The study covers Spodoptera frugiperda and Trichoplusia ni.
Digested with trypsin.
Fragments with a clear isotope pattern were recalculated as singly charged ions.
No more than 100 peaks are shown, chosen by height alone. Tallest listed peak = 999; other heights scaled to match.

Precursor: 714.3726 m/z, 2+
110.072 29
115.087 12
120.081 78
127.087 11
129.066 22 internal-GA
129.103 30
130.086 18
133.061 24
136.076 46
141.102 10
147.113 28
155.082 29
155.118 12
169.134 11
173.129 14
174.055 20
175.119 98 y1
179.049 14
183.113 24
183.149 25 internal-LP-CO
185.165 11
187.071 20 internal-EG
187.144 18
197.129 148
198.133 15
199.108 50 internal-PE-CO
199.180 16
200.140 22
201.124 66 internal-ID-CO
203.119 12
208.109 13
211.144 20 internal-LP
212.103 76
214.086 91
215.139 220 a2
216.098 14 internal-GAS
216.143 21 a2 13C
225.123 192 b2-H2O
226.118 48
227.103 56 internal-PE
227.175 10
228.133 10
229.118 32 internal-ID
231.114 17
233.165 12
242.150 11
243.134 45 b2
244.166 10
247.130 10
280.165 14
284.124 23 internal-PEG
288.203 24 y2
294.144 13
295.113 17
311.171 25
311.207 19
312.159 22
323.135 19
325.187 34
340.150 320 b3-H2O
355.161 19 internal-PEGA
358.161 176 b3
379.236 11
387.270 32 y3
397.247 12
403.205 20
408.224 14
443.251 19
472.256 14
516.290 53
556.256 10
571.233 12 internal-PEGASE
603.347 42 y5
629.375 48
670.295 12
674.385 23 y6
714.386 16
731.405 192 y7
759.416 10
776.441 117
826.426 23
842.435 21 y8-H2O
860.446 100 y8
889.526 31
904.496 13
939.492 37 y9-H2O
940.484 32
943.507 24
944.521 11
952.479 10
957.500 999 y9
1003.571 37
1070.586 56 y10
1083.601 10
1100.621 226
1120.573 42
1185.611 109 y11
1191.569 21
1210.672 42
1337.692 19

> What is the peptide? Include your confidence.
  EIDLPEGASEVLR | 0.99

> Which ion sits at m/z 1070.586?
m/z 1070.586, ion y10, the last 10 residues (LPEGASEVLR), charge 1+.

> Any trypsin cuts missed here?
No site was missed.